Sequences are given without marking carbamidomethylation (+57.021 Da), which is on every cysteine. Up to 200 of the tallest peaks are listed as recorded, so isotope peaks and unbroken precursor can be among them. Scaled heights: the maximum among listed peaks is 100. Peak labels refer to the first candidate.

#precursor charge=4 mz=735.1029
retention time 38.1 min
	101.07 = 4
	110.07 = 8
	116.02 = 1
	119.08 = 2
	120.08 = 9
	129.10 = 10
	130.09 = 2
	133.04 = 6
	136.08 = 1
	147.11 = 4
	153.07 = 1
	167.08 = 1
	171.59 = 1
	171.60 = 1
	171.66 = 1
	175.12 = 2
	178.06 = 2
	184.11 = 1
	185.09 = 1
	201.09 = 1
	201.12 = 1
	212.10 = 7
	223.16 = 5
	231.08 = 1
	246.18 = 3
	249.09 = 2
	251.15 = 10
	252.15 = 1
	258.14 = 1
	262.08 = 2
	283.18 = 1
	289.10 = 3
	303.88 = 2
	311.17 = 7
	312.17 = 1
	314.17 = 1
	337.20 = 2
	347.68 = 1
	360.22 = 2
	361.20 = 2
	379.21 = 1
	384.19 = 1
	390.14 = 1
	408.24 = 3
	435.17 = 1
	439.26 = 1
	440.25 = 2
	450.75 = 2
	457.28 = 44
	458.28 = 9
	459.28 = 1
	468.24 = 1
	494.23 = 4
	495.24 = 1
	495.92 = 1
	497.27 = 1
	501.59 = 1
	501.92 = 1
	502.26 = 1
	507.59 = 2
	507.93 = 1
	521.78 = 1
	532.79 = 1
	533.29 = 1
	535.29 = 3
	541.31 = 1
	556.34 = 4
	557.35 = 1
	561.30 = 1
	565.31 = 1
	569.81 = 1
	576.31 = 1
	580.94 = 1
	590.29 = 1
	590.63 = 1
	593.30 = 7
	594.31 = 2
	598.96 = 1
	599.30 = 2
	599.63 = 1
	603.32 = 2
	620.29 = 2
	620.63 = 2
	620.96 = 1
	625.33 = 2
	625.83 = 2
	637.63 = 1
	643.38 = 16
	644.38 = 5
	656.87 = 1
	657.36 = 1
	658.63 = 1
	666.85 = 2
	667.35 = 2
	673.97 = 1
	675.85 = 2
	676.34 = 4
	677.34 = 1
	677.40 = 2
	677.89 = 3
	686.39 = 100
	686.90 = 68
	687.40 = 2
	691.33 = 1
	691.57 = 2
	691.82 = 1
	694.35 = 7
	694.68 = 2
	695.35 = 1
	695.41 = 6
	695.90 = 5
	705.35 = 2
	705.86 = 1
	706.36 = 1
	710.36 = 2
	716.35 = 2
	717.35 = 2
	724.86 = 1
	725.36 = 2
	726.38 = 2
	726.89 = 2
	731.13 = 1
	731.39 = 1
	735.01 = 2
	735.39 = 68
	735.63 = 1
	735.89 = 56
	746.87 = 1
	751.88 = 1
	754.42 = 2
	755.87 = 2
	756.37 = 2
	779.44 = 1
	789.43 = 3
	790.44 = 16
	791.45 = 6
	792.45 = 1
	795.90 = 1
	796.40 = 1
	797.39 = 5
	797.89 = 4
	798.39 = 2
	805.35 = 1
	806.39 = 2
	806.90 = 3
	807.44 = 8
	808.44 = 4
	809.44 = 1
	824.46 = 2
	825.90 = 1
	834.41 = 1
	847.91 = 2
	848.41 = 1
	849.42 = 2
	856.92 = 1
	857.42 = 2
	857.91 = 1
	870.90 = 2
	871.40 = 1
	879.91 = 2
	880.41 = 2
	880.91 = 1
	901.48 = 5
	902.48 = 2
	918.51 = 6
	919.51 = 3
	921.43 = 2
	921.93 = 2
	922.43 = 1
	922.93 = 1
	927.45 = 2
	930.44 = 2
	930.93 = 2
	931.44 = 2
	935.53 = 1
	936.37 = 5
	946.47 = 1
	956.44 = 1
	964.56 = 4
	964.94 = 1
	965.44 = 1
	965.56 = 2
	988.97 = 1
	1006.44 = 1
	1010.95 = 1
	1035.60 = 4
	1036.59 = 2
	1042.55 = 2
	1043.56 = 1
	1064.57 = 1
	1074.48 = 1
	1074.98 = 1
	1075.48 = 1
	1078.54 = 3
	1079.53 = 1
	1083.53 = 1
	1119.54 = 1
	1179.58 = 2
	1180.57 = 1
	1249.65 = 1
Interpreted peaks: imm Q (101.07), imm H (110.07), imm F (120.08), y_1-H2O+ (129.10), y_1-NH3+ (130.09), imm C(cam) (133.04), y_1+ (147.11), int PN-CO (184.11), int VT (201.12), int PN (212.10), a_2+ (223.16), int TM(ox)-H2O (231.08), y_2+ (246.18), int TM(ox) (249.09), b_2+ (251.15), b_2+ iso1 (252.15), int KE (258.14), int TC (262.08), int CQ (289.10), int VPN (311.17), int VPN iso1 (312.17), b_6++ (347.68), y_3+ (360.22), b_3-H2O+ (361.20), b_3+ (379.21), int QTC (390.14), y_4-H2O+ (439.26), y_4-NH3+ (440.25), y_8-H2O++ (450.75), y_4+ (457.28), y_4+ iso1 (458.28), y_4+ iso2 (459.28), b_4+ (494.23), b_4+ iso1 (495.24), b_9++ (532.79), b_9++ iso1 (533.29), y_5+ (556.34), y_5+ iso1 (557.35), b_10++ (561.30), a_5+ (565.31), y_10++ (590.29), b_5+ (593.30), b_5+ iso1 (594.31), b_11++ (625.33), b_11++ iso1 (625.83), y_6+ (643.38), y_6+ iso1 (644.38), b_12-H2O++ (666.85), b_12-NH3++ (667.35), b_17+++ (673.97), b_12++ (675.85), b_6-H2O+ (676.34), b_6+ (694.35), b_6+ iso1 (695.35), b_13-H2O++ (746.87), b_13++ (755.87), b_13++ iso1 (756.37), a_7+ (779.44), b_7-H2O+ (789.43), y_7+ (790.44), y_7+ iso1 (791.45), y_7+ iso2 (792.45), b_14-H2O++ (797.39), b_14-H2O++ iso1 (797.89), b_14-H2O++ iso2 (798.39), b_14++ (806.39), b_7+ (807.44), b_7+ iso1 (808.44), b_7+ iso2 (809.44), b_15-H2O++ (870.90), b_15-H2O++ iso1 (871.40), b_15++ (879.91), b_15++ iso1 (880.41), b_15++ iso2 (880.91), y_8-NH3+ (901.48), y_8-NH3+ iso1 (902.48), y_8+ (918.51), y_8+ iso1 (919.51), b_16-H2O++ (921.43), b_16-H2O++ iso1 (921.93), b_16-H2O++ iso2 (922.43), b_16-H2O++ iso3 (922.93), b_16++ (930.44), b_16++ iso1 (930.93), b_16++ iso2 (931.44), b_8+ (935.53), b_9+ (1064.57), b_18++ (1074.48), b_18++ iso1 (1074.98), b_18++ iso2 (1075.48), y_9+ (1078.54), y_9+ iso1 (1079.53), y_10+ (1179.58), y_10+ iso1 (1180.57), b_11+ (1249.65)
Interpretation: HLQDVTLKEGQTCTM(ox)TCQFSVPNVK
Posterior probability: 99%
Calculated mass: 2936.3830 Da | Precursor mass error: -0.2 ppm | Explained intensity: 42% | Bonds covered: 23 of 24 | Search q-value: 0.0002 | From protein: Titin (TTN, Q8WZ42) | Residues: 9677-9701 | Taxon: Homo sapiens | Stretches of unproven order: H1-L2

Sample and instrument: The biological material was derived from Homo sapiens. Experimental condition: material: right atrium biopsy; clinical group: mitral valve regurgitation; fraction: 11. The proteins had been digested by trypsin. Note that the data were acquired on Q Exactive with HCD fragmentation.